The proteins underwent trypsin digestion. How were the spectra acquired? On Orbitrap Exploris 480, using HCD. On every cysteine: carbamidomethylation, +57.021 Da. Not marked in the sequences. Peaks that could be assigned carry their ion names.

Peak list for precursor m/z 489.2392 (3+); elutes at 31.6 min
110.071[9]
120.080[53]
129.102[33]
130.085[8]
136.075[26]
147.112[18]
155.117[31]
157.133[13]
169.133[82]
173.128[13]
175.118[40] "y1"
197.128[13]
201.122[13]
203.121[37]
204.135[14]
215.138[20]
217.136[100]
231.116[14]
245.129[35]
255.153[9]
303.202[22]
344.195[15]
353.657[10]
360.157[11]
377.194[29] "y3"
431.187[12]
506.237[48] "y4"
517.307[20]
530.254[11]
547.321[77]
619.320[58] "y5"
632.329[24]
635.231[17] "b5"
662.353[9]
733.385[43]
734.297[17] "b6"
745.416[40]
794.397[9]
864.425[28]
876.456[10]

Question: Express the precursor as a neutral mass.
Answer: It is 1464.696 Da, since (m/z − 1.00728) × 3 gives that value.

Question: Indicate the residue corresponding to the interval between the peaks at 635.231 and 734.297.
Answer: The residue mass of valine (V) is 99.068, which matches the gap of 99.066.

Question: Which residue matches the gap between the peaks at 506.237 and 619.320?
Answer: The step is 113.083; leucine or isoleucine (L/I) has residue mass 113.084 and matches it.

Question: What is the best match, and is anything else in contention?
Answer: M[Oxidation]EDKDVILEAMR (confidence 99%)

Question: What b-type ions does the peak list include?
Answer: b5 and b6.

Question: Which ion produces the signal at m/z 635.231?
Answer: The peak at m/z 635.231 is the ion b5, which here means the first 5 residues (MEDKD), charge 1+.

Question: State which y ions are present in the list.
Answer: y1, y3, y4 and y5.

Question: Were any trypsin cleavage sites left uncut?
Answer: After K4; 1 in total.